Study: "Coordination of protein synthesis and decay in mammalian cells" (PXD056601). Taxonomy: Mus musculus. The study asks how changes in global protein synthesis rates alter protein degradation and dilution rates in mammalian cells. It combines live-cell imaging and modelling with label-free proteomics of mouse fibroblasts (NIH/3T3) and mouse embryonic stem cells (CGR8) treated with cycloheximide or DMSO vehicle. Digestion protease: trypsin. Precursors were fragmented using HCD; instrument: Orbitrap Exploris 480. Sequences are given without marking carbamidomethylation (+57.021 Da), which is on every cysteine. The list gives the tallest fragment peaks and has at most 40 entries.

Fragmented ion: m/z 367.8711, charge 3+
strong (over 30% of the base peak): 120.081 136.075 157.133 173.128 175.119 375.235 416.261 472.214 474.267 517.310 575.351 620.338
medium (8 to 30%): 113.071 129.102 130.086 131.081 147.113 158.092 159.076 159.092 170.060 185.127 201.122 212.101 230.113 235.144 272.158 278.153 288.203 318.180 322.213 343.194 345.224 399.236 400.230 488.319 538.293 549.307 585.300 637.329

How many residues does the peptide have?
9 residues long.

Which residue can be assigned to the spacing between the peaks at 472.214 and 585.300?
The interval measures 113.086 and matches leucine or isoleucine (L/I), residue mass 113.084.

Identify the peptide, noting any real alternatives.
AREDITQLR (confidence 99%)

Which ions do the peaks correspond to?
175.12 y1, 288.20 y2, 416.26 y3, 517.31 y4, 472.21 b4, 585.30 b5, 158.09 y1-NH3, 399.24 y3-NH3, 343.19 internal ITQ

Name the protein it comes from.
Caspase-8 (Casp8, O89110), residues 249 to 257.

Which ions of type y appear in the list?
y1, y2, y3 and y4.